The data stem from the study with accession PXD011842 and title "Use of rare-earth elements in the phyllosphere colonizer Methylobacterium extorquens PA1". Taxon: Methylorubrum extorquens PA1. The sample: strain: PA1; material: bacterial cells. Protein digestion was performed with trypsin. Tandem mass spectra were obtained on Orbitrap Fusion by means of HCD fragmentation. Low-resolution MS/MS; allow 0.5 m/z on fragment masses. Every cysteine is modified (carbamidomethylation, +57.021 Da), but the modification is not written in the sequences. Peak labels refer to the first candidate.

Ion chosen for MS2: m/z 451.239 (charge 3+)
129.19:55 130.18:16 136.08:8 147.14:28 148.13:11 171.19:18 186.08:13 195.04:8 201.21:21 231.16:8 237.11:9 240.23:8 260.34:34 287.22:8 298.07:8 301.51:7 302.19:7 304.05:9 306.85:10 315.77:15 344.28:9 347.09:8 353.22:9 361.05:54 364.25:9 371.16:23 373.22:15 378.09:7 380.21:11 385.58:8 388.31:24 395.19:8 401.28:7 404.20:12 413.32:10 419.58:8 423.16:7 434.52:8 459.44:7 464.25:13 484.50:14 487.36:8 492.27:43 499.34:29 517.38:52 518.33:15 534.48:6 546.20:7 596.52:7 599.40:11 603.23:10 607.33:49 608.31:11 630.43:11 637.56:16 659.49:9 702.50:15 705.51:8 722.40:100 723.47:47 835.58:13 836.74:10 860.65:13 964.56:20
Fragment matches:
147.14 → y1
260.34 → y2
388.31 → y3
517.38 → y4
630.43 → y5
315.77 → y5^2
373.22 → y6^2
860.65 → y7
492.27 → b4
607.33 → b5
722.40 → b6
964.56 → b8
603.23 → b10^2
499.34 → y4-H2O
287.22 → b2-NH3
464.25 → a4
129.19 → a1 or y1-H2O
518.33 → y4+i
608.31 → b5+i
723.47 → b6+i
Possible sequences: {"RFGMDDLEKLK": "firm, 99%"}
Modifications: none; Elemental formula: C59H98N16O18S; Cleavages seen: 7 of 10; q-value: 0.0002; Source protein: Trigger factor (tig, A9W5F4); Species: Methylorubrum extorquens; Observed mass: 1350.695 Da; Order not fixed by the main ion series: R1-M4